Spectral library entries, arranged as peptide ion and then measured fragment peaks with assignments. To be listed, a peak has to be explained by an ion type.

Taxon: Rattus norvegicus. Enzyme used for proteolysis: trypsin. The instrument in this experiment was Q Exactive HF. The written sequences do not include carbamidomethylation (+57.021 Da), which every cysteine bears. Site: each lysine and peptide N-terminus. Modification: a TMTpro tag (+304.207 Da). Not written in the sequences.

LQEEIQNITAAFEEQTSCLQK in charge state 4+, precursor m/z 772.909
m/z:804.442, relInt:999, label:b4
m/z:917.526, relInt:574, label:b5
m/z:451.320, relInt:519, label:y1
m/z:579.378, relInt:399, label:y2
m/z:120.081, relInt:377, label:imm. F
m/z:1159.628, relInt:335, label:b7
m/z:675.399, relInt:280, label:b3
m/z:1272.713, relInt:231, label:b8
m/z:692.463, relInt:229, label:y3
m/z:1045.585, relInt:217, label:b6
m/z:939.525, relInt:211, label:y5
m/z:418.299, relInt:192, label:b1
m/z:852.493, relInt:182, label:y4
m/z:546.358, relInt:173, label:b2
m/z:1040.573, relInt:161, label:y6
m/z:562.352, relInt:159, label:y2-NH3
m/z:277.118, relInt:149, label:internal FE
m/z:240.098, relInt:108, label:internal QE-H2O
m/z:1355.738, relInt:93, label:b9-H2O
m/z:258.108, relInt:84, label:internal QE
m/z:1426.787, relInt:81, label:b10-H2O
m/z:243.109, relInt:80, label:internal QN
m/z:1373.761, relInt:67, label:b9
m/z:561.370, relInt:64, label:y2-H2O
m/z:305.215, relInt:61, label:whole tag
m/z:259.093, relInt:61, label:internal EE
m/z:249.123, relInt:61, label:internal FE-CO
m/z:889.531, relInt:60, label:a5
m/z:242.150, relInt:59, label:internal IQ
m/z:1168.632, relInt:56, label:y7
m/z:776.448, relInt:52, label:a4
m/z:241.082, relInt:48, label:internal EE-H2O
m/z:1297.675, relInt:47, label:y8
m/z:1498.807, relInt:43, label:b11-NH3
m/z:244.129, relInt:42, label:internal TAA
m/z:311.171, relInt:40, label:internal NIT-H2O
m/z:356.193, relInt:38, label:internal IQN
m/z:173.092, relInt:37, label:internal TA
m/z:1142.601, relInt:35, label:b7-NH3
m/z:899.516, relInt:33, label:b5-H2O
m/z:387.149, relInt:32, label:internal QEE
m/z:406.160, relInt:32, label:internal FEE
m/z:329.180, relInt:31, label:internal NIT
m/z:1515.838, relInt:30, label:b11
m/z:369.140, relInt:29, label:internal QEE-H2O
m/z:1150.620, relInt:27, label:y7-H2O
m/z:191.118, relInt:27, label:internal AF-CO
m/z:219.113, relInt:24, label:internal AF
m/z:248.070, relInt:24, label:internal SC
m/z:1151.608, relInt:24, label:y7-NH3
P(correct): 0.99